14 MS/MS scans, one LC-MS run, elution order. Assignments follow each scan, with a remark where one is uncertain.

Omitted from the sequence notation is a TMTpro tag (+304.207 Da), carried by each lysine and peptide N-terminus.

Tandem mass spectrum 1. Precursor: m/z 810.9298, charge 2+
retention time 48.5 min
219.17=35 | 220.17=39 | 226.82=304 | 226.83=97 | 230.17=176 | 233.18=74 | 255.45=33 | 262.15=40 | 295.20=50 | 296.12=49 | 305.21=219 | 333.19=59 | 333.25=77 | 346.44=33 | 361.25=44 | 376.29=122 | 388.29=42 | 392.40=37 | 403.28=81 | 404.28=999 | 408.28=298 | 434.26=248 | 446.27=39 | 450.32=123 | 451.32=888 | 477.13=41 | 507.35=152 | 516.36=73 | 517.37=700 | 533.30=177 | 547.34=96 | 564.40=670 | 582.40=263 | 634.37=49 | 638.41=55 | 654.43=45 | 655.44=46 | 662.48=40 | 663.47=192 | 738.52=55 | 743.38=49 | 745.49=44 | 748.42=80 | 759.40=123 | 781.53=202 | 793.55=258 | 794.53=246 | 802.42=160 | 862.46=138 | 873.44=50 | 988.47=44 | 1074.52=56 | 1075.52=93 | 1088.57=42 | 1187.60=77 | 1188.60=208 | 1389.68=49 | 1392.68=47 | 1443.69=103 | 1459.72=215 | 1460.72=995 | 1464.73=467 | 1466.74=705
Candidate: ELSNNPESLASR (0.90)
Elemental formula: C61[13C]7H114N18[15N]2O25 | Monoisotopic mass: 1619.8440 Da | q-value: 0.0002 | Source protein: Flagellar hook-associated protein 1 (flgK, Q6MQD3) | Measured neutral mass: 1619.845 Da
Labelled peaks: 262.15 [y2]; 333.19 [y3]; 446.27 [y4]; 533.30 [y5]; 759.40 [y7]; 873.44 [y8]; 1074.52 [y10]; 1187.60 [y11]; 434.26 [b1]; 547.34 [b2]; 634.37 [b3]; 748.42 [b4]; 862.46 [b5]; 802.42 [parent-NH3++]; 305.21 [tag ion]

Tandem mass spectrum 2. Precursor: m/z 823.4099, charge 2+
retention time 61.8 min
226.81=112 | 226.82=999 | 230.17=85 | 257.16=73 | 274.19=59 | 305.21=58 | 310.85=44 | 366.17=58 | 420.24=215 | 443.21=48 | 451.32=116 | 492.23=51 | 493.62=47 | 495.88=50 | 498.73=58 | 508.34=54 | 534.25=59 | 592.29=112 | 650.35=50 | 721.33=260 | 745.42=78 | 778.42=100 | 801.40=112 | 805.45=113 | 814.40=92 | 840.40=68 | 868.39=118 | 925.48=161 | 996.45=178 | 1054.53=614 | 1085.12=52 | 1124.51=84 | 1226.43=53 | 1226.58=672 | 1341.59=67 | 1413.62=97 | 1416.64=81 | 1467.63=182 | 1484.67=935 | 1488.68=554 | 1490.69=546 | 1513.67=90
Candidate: DGDEFQAGFTVR (0.99)
Elemental formula: C66[13C]7H109N17[15N]2O24 | Monoisotopic mass: 1644.8068 Da | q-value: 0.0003 | Source protein: Putative lipoprotein (Bd0296, Q6MR05) | Measured neutral mass: 1644.805 Da
Labelled peaks: 274.19 [y2]; 650.35 [y6]; 778.42 [y7]; 925.48 [y8]; 1054.53 [y9]; 1226.58 [y11]; 420.24 [b1]; 592.29 [b3]; 721.33 [b4]; 868.39 [b5]; 996.45 [b6]; 1124.51 [b8]; 257.16 [y2-NH3]; 840.40 [a5]; 814.40 [parent-H2O++]; 305.21 [tag ion]

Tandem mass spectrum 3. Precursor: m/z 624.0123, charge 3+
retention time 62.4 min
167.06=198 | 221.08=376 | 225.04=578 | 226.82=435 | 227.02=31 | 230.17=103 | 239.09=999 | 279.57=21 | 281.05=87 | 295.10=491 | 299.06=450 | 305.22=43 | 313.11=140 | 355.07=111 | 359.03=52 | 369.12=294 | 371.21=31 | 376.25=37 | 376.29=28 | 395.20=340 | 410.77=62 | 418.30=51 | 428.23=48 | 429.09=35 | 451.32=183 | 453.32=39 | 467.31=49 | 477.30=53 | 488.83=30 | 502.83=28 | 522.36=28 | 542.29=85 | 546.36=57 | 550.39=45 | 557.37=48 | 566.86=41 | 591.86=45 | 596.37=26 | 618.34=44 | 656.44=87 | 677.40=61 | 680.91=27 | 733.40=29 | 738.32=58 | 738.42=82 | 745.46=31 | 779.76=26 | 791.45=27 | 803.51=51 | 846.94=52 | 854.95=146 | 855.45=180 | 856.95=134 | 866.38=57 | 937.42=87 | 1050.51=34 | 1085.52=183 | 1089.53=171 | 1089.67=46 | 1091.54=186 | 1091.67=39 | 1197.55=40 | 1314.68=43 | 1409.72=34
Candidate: RLVFLAQNNDGYR (0.99)
Elemental formula: C77[13C]7H133N23[15N]2O23 | Monoisotopic mass: 1869.0182 Da | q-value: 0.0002 | Source protein: DNA polymerase III subunit alpha (dnaE, Q6MLD4) | Measured neutral mass: 1869.015 Da
Labelled peaks: 395.20 [y3]; 738.32 [y6]; 866.38 [y7]; 937.42 [y8]; 1050.51 [y9]; 1197.55 [y10]; 1409.72 [y12]; 410.77 [b4++]; 467.31 [b5++]; 502.83 [b6++]; 566.86 [b7++]; 680.91 [b9++]; 738.42 [b10++]; 557.37 [b2-NH3]; 656.44 [b3-NH3]; 803.51 [b4-NH3]; 618.34 [parent-NH3+++]; 305.22 [tag ion]

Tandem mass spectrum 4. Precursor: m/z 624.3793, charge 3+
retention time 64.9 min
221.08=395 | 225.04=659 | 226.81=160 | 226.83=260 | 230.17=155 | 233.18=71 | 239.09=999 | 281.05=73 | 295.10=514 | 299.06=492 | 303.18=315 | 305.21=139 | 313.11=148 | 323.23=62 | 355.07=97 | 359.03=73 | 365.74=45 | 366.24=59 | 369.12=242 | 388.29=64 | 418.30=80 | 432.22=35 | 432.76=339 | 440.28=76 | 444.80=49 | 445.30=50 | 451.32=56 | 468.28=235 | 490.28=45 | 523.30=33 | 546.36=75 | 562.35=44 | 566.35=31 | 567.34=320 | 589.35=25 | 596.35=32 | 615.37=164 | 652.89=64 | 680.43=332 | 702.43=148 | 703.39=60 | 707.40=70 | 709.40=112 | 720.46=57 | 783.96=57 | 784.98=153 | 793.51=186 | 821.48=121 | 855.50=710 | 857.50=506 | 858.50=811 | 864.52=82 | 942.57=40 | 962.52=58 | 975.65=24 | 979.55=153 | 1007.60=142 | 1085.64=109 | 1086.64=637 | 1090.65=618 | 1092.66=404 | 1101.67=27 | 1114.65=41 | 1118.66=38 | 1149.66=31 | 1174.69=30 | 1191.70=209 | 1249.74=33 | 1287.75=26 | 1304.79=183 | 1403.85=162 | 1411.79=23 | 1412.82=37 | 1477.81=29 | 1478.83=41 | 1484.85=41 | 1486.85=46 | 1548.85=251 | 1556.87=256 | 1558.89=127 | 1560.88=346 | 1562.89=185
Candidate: YVILVDKEQR (0.99)
Elemental formula: C73[13C]14H145N17[15N]4O23 | Monoisotopic mass: 1870.1173 Da | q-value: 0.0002 | Source protein: Uncharacterized conserved (Bd1075, Q6MNZ7) | Measured neutral mass: 1870.116 Da
Labelled peaks: 303.18 [y2]; 432.22 [y3]; 864.52 [y4]; 432.76 [y4++]; 979.55 [y5]; 490.28 [y5++]; 1191.70 [y7]; 596.35 [y7++]; 1304.79 [y8]; 652.89 [y8++]; 1403.85 [y9]; 702.43 [y9++]; 468.28 [b1]; 567.34 [b2]; 680.43 [b3]; 793.51 [b4]; 1007.60 [b6]; 720.46 [b7++]; 784.98 [b8++]; 962.52 [y5-NH3]; 1287.75 [y8-NH3]; 440.28 [a1]; 305.21 [tag ion]

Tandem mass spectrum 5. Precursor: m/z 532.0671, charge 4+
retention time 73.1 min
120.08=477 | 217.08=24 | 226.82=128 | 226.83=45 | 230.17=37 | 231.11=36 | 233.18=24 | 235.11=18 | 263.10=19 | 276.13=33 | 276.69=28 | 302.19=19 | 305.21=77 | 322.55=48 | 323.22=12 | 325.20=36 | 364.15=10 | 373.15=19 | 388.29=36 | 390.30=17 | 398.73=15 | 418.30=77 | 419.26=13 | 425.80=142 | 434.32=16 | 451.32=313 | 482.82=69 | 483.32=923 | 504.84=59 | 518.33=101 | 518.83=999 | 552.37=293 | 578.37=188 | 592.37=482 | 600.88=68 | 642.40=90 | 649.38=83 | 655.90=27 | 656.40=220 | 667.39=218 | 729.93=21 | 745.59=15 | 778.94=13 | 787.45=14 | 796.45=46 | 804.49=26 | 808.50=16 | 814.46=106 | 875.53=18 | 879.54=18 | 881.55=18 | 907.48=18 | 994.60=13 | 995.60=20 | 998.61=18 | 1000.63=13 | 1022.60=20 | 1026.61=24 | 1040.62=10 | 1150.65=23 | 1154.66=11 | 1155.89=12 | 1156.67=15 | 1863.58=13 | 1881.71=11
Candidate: LKDAFQFDTK (0.99)
Elemental formula: C80[13C]21H160N16[15N]6O26 | Monoisotopic mass: 2124.2401 Da | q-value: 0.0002 | Source protein: D-alanine--D-alanine ligase (ddl, Q6MQ94) | Measured neutral mass: 2124.239 Da
Labelled peaks: 451.32 [y1]; 552.37 [y2]; 276.69 [y2++]; 667.39 [y3]; 814.46 [y4]; 418.30 [b1]; 425.80 [b2++]; 483.32 [b3++]; 518.83 [b4++]; 592.37 [b5++]; 656.40 [b6++]; 729.93 [b7++]; 787.45 [b8++]; 649.38 [y3-H2O]; 325.20 [y3-H2O++]; 796.45 [y4-H2O]; 398.73 [y4-H2O++]; 778.94 [b8-NH3++]; 390.30 [a1]; 217.08 [int(DT)]; 235.11 [int(FD-CO)]; 263.10 [int(FD)]; 276.13 [int(FQ)]; 364.15 [int(FDT)]; 120.08 [imm(F)]; 305.21 [tag ion]

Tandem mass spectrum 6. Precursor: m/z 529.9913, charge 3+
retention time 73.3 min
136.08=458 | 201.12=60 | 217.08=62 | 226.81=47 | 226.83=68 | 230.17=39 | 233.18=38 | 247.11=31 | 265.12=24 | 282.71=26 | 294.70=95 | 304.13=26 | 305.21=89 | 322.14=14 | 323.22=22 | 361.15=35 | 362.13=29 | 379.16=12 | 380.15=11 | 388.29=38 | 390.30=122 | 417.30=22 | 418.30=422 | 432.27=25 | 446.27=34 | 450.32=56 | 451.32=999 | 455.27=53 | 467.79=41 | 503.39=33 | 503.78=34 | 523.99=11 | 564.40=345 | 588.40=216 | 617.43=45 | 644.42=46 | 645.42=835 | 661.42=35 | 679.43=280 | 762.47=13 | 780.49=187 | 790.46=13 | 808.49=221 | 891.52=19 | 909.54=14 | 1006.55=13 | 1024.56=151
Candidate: LIGGYTDLK (0.99)
Elemental formula: C61[13C]14H124N12[15N]4O20 | Monoisotopic mass: 1586.9529 Da | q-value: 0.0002 | Source protein: Glutaredoxin (grxC, Q6MNE8) | Measured neutral mass: 1586.952 Da
Labelled peaks: 451.32 [y1]; 564.40 [y2]; 282.71 [y2++]; 679.43 [y3]; 418.30 [b1]; 588.40 [b3]; 645.42 [b4]; 808.49 [b5]; 909.54 [b6]; 1024.56 [b7]; 661.42 [y3-H2O]; 762.47 [y4-H2O]; 891.52 [b6-H2O]; 1006.55 [b7-H2O]; 390.30 [a1]; 503.39 [a2]; 617.43 [a4]; 780.49 [a5]; 523.99 [parent-H2O+++]; 217.08 [int(TD)]; 247.11 [int(YT-H2O)]; 265.12 [int(YT)]; 304.13 [int(GYT-H2O)]; 322.14 [int(GYT)]; 362.13 [int(YTD-H2O)]; 379.16 [int(GGYT)]; 380.15 [int(YTD)]; 136.08 [imm(Y)]; 305.21 [tag ion]

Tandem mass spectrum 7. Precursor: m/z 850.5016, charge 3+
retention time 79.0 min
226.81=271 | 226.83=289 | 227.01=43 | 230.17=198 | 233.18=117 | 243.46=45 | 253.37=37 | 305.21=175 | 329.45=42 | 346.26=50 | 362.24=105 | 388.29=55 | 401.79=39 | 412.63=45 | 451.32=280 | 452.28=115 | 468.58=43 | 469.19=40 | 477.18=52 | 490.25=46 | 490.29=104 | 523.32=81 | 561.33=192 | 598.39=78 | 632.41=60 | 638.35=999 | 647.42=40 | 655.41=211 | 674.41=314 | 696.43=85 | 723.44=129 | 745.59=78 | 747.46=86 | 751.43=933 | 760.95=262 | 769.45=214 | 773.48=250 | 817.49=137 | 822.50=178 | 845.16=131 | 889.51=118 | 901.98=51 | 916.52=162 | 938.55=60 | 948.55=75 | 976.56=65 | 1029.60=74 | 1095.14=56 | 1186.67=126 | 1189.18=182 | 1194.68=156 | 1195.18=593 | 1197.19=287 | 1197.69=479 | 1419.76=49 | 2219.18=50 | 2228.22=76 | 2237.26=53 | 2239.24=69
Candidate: GQALVGKEEIFNGFK (0.99)
Elemental formula: C99[13C]21H192N22[15N]6O31 | Monoisotopic mass: 2548.4835 Da | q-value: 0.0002 | Source protein: Uncharacterized protein (Bd0147, Q6MRE0) | Measured neutral mass: 2548.483 Da
Labelled peaks: 451.32 [y1]; 598.39 [y2]; 655.41 [y3]; 769.45 [y4]; 916.52 [y5]; 1029.60 [y6]; 938.55 [y11++]; 362.24 [b1]; 490.29 [b2]; 561.33 [b3]; 674.41 [b4]; 773.48 [b5]; 696.43 [b8++]; 760.95 [b9++]; 817.49 [b10++]; 976.56 [b13++]; 305.21 [tag ion]

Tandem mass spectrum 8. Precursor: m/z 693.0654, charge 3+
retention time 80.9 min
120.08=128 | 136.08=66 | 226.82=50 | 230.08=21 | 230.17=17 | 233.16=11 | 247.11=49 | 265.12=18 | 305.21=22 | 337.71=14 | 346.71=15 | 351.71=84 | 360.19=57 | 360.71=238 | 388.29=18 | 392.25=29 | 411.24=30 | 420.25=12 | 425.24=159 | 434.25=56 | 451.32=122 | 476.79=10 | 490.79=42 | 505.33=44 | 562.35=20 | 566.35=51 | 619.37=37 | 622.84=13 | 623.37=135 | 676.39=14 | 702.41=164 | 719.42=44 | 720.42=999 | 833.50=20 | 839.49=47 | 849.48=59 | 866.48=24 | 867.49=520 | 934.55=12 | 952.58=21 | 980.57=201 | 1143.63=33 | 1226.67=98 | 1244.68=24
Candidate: SIGGTFIYTIPGDK (0.50); alternatively SIGGTFIYTLPGDK (0.50)
I/L variants: identical fragment masses.
Measured neutral mass: 2076.174 Da
Labelled peaks under the best match: 451.32 [y1]; 566.35 [y2]; 623.37 [y3]; 360.71 [y4++]; 833.50 [y5]; 934.55 [y6]; 392.25 [b1]; 505.33 [b2]; 562.35 [b3]; 619.37 [b4]; 720.42 [b5]; 867.49 [b6]; 980.57 [b7]; 1143.63 [b8]; 1244.68 [b9]; 351.71 [y4-H2O++]; 702.41 [b5-H2O]; 849.48 [b6-H2O]; 1226.67 [b9-H2O]; 839.49 [a6]; 952.58 [a7]; 247.11 [int(YT-H2O)]; 265.12 [int(YT)]; 120.08 [imm(F)]; 136.08 [imm(Y)]; 305.21 [tag ion]

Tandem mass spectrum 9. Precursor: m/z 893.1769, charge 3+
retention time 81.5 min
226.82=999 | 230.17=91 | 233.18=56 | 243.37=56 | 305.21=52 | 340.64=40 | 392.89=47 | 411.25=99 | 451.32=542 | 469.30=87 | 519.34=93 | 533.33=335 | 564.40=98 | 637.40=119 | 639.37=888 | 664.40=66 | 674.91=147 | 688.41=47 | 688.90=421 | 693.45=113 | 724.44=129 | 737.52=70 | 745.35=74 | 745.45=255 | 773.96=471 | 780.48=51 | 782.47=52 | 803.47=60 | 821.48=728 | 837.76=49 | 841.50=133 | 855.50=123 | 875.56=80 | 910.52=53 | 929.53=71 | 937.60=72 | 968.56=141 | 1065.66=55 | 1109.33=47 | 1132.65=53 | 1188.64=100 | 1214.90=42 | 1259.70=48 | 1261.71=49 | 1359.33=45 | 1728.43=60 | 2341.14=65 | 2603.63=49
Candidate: KAEQPDVIGYFPSWK (0.99)
Elemental formula: C108[13C]21H196N22[15N]6O32 | Monoisotopic mass: 2676.5097 Da | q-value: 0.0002 | Source protein: ABC-type transporter, periplasmic component (Bd0597, Q6MQ83) | Measured neutral mass: 2676.509 Da
Labelled peaks: 451.32 [y1]; 637.40 [y2]; 724.44 [y3]; 821.48 [y4]; 411.25 [y4++]; 968.56 [y5]; 1188.64 [y7]; 737.52 [b1]; 937.60 [b3]; 469.30 [b3++]; 1065.66 [b4]; 533.33 [b4++]; 639.37 [b6++]; 688.90 [b7++]; 745.45 [b8++]; 773.96 [b9++]; 855.50 [b10++]; 803.47 [y4-H2O]; 305.21 [tag ion]

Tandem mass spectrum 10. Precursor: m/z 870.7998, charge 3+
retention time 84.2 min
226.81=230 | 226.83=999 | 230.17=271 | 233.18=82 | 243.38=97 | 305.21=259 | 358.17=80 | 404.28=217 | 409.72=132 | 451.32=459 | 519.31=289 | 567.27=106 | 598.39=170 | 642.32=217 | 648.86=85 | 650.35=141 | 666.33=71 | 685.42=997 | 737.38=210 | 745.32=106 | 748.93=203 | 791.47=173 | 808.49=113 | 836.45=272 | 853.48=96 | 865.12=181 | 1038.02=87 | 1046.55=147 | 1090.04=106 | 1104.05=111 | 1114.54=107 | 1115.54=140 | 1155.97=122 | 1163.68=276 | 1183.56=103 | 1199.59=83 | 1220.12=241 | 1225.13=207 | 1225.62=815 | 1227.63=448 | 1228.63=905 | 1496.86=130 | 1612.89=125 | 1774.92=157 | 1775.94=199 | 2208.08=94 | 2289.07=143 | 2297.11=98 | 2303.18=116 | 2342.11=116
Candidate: VDMSVYDSFVNQISNRK (0.99)
Elemental formula: C102[13C]14H186N26[15N]4O35S | Monoisotopic mass: 2609.3769 Da | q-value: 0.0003 | Source protein: Chemotaxis protein MotB (B9G79_03135, A0A1Z3N583) | Measured neutral mass: 2609.378 Da
Labelled peaks: 451.32 [y1]; 808.49 [y4]; 1163.68 [y7]; 748.93 [y10++]; 1774.92 [y12]; 1046.55 [y15++]; 1104.05 [y16++]; 404.28 [b1]; 519.31 [b2]; 650.35 [b3]; 737.38 [b4]; 836.45 [b5]; 1114.54 [b7]; 791.47 [y4-NH3]; 1038.02 [y15-NH3++]; 1183.56 [b8-H2O]; 865.12 [parent-NH3+++]; 305.21 [tag ion]; 1115.54 [b7 isotope]; 1775.94 [y12 isotope]

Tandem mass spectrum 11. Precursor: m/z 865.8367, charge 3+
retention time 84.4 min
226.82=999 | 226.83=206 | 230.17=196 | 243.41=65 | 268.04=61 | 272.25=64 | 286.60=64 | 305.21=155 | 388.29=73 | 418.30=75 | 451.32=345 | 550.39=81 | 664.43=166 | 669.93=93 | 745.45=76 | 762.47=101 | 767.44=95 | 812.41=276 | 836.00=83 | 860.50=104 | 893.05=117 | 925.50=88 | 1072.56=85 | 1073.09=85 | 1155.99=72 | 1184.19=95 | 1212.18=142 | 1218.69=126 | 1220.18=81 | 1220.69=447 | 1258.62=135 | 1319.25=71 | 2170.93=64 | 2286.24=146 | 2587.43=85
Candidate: STFGDLFADQLKNVK (0.99)
Elemental formula: C100[13C]21H194N22[15N]6O33 | Monoisotopic mass: 2594.4890 Da | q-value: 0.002 | Source protein: Small ribosomal subunit protein bS1 (rpsA, Q6MP05) | Measured neutral mass: 2594.488 Da
Labelled peaks: 451.32 [y1]; 550.39 [y2]; 664.43 [y3]; 762.47 [y8++]; 836.00 [y9++]; 812.41 [b5]; 925.50 [b6]; 1072.56 [b7]; 1258.62 [b9]; 1073.09 [b14++]; 305.21 [tag ion]

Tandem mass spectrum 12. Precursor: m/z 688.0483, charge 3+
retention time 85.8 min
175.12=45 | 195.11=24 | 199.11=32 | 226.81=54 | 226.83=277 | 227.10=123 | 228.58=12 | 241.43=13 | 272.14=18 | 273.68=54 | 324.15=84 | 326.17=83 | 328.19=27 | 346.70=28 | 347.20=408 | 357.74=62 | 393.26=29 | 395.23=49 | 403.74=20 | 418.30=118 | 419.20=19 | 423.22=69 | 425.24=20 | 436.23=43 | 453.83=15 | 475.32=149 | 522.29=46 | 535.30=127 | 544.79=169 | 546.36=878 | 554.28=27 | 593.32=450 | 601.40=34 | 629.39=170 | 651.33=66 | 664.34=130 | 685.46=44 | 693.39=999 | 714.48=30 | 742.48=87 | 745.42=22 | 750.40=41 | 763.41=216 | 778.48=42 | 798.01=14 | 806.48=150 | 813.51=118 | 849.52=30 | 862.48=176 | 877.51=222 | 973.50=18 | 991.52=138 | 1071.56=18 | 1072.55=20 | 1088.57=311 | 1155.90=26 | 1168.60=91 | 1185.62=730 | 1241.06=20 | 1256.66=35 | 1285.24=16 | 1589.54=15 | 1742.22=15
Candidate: LGAM[+15.9949]IAPPEVVEVFNR (0.99)
Elemental formula: C87[13C]7H153N21[15N]2O26S | Monoisotopic mass: 2061.1253 Da | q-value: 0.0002 | Source protein: Histidinol-phosphate aminotransferase (hisC, P60998) | Measured neutral mass: 2061.123 Da
Labelled peaks: 175.12 [y1]; 436.23 [y3]; 535.30 [y4]; 664.34 [y5]; 763.41 [y6]; 862.48 [y7]; 991.52 [y8]; 1088.57 [y9]; 544.79 [y9++]; 1185.62 [y10]; 593.32 [y10++]; 1256.66 [y11]; 418.30 [b1]; 475.32 [b2]; 546.36 [b3]; 693.39 [b4]; 806.48 [b5]; 877.51 [b6]; 272.14 [y2-NH3]; 419.20 [y3-NH3]; 1168.60 [y10-NH3]; 629.39 [b4-CH4SO]; 742.48 [b5-CH4SO]; 813.51 [b6-CH4SO]; 778.48 [a5]; 849.52 [a6]; 195.11 [int(PP)]; 199.11 [int(PE-CO)]; 227.10 [int(PE)]; 324.15 [int(PPE)]; 326.17 [int(PEV)]; 328.19 [int(EVV)]; 423.22 [int(PPEV)]; 425.24 [int(PEVV)]; 522.29 [int(PPEVV)]; 554.28 [int(PEVVE)]; 651.33 [int(PPEVVE)]

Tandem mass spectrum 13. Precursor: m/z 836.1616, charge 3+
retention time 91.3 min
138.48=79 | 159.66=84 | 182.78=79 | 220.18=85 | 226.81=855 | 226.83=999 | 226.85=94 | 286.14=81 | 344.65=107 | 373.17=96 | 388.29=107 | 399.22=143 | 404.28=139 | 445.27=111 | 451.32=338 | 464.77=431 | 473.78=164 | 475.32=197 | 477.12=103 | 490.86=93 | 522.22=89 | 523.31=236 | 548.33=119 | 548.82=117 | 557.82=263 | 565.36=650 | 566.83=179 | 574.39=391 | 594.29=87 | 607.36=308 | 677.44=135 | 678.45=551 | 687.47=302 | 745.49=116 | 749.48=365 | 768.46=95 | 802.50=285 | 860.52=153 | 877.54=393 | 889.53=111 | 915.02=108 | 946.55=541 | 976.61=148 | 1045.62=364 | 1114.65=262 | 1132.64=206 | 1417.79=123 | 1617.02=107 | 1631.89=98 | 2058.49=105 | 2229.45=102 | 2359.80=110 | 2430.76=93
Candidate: VAVLDSGVSVGELVQALNK (0.99)
Elemental formula: C99[13C]14H194N24[15N]4O34 | Monoisotopic mass: 2505.4663 Da | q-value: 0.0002 | Source protein: Flagellar P-ring protein (flgI, Q6MQD7) | Measured neutral mass: 2505.463 Da
Labelled peaks: 451.32 [y1]; 565.36 [y2]; 678.45 [y3]; 749.48 [y4]; 877.54 [y5]; 976.61 [y6]; 404.28 [b1]; 475.32 [b2]; 574.39 [b3]; 687.47 [b4]; 802.50 [b5]; 889.53 [b6]; 946.55 [b7]; 1045.62 [b8]; 1132.64 [b9]; 1417.79 [b12]; 548.33 [y2-NH3]; 860.52 [y5-NH3]; 1114.65 [b9-H2O]; 286.14 [int(VGE)]; 373.17 [int(LDSG)]; 399.22 [int(AVLD)]

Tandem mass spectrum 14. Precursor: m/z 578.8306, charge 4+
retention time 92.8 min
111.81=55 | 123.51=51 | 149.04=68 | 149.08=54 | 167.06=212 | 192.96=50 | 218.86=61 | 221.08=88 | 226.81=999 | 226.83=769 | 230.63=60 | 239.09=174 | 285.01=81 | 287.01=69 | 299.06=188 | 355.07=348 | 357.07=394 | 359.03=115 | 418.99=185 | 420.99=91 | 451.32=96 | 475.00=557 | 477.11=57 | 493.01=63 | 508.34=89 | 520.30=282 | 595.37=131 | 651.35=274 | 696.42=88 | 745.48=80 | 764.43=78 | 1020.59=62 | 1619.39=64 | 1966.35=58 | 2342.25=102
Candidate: TNMIPTEVLEAITSGK (0.90)
Elemental formula: C89[13C]14H176N20[15N]4O32S | Monoisotopic mass: 2311.2954 Da | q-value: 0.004 | Source protein: Endolytic murein transglycosylase (mltG, Q6MRF5) | Measured neutral mass: 2311.293 Da
Labelled peaks: 451.32 [y1]; 508.34 [y2]; 595.37 [y3]; 696.42 [y4]; 520.30 [b2]; 651.35 [b3]; 764.43 [b4]

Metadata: Sample: Bdellovibrio bacteriovorus HD100. Experimental condition: strain: HD100 and K-12 MG1655; material: cell pellet; genotype: wild type; medium: Ca/HEPES buffer. The enzyme used for digestion was trypsin. Instrument used: Orbitrap Fusion Lumos.